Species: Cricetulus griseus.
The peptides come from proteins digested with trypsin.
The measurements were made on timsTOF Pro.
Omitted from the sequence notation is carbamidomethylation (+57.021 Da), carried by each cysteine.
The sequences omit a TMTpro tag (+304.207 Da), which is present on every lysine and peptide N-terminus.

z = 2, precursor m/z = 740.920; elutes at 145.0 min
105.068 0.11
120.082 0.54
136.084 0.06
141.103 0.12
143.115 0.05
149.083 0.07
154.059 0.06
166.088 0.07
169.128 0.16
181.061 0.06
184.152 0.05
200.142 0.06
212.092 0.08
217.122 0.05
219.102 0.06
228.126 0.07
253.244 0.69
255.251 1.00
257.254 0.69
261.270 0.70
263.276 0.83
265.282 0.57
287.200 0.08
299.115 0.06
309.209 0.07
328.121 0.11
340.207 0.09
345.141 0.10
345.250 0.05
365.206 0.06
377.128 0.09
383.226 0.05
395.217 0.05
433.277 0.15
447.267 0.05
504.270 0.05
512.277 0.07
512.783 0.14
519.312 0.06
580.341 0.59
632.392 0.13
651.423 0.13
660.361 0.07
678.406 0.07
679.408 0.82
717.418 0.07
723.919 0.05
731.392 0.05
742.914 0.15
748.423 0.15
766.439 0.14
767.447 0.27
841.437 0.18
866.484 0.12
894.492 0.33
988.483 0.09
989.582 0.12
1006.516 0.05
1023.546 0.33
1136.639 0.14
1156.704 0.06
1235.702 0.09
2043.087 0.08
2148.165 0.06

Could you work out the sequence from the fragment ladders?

A neutral mass of 1479.825 Da follows from the precursor at m/z 740.920 with charge 2+.

b series from the N-terminal end, starting value H+ (1.007):
b1 433.277: +432.270 = Q with the terminal +304.21
b2 580.341: +147.064 = F
b3 679.408: +99.067 = V
b4 766.439: +87.031 = S
b5 894.492: +128.053 = Q
b6 1023.546: +129.054 = E
b7 1136.639: +113.093 = L/I
b8 1235.702: +99.063 = V
Remaining mass between the last b ion and MH+ - H2O: 227.12 = tentatively A + R, or L/I + N, or Q + V, order unknown

Sequence with mass gaps: QFVSQELV[227.12 Da]. Each L may be isoleucine.

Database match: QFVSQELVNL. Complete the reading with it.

227.12: NL, 227.127 by calculation
Calculated mass 1479.826 Da; observed 1479.825 Da.

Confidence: very high, 99%
Fragment annotation: [(120.082, "F immonium"), (345.141, "SQE internal"), (433.277, "b1"), (580.341, "b2"), (651.423, "a3"), (679.408, "b3"), (748.423, "b4-H2O"), (766.439, "b4"), (894.492, "b5"), (1006.516, "b6-NH3"), (1023.546, "b6"), (1136.639, "b7"), (1235.702, "b8")]